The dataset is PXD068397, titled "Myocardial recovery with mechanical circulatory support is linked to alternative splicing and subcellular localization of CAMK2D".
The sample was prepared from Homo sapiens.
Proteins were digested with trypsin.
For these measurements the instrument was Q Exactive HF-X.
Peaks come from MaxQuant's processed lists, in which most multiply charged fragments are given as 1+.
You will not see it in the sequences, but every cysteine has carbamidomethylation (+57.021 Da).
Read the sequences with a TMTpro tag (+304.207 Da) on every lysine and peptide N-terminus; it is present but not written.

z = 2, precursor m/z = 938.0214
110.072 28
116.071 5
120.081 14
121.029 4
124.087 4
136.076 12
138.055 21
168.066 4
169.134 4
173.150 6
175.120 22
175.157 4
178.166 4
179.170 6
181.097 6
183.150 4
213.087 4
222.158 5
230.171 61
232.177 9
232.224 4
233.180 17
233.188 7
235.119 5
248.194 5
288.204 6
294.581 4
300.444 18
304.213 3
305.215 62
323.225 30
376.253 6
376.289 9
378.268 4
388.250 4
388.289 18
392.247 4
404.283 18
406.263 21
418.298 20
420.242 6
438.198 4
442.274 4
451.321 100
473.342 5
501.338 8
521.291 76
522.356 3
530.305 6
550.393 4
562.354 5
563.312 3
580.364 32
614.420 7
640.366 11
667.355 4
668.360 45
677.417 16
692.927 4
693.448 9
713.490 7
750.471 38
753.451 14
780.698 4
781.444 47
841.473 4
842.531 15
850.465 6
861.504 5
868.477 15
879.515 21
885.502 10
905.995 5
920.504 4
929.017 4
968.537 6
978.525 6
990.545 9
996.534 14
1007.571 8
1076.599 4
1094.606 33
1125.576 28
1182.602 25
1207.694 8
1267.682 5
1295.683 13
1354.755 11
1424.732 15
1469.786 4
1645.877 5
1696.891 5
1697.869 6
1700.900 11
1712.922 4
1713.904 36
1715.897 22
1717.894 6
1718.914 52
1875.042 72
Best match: TDFLSQEGLEK (99%)
Modified residues: only the fixed ones
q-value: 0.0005
Source protein: 3-mercaptopyruvate sulfurtransferase (MPST, P25325)
Protein positions: 214-224
Neutral mass: 1874.028 Da
Residues the ladder does not order: none
Peak identities:
* 120.081 = imm(F)
* 305.215 = whole tag
* 378.268 = a1
* 406.263 = b1
* 451.321 = y1
* 521.291 = b2
* 562.354 = y2-H2O
* 580.364 = y2
* 640.366 = a3
* 668.360 = b3
* 693.448 = y3
* 750.471 = y4
* 753.451 = a4
* 781.444 = b4
* 850.465 = b5-H2O
* 861.504 = y5-H2O
* 868.477 = b5
* 879.515 = y5
* 929.017 = prec-H2O²⁺
* 968.537 = a6
* 978.525 = b6-H2O
* 990.545 = y6-NH3
* 996.534 = b6
* 1007.571 = y6
* 1076.599 = y7-H2O
* 1094.606 = y7
* 1125.576 = b7
* 1182.602 = b8
* 1207.694 = y8
* 1267.682 = a9
* 1295.683 = b9
* 1354.755 = y9
* 1424.732 = b10
* 1469.786 = y10
* 1875.042 = prec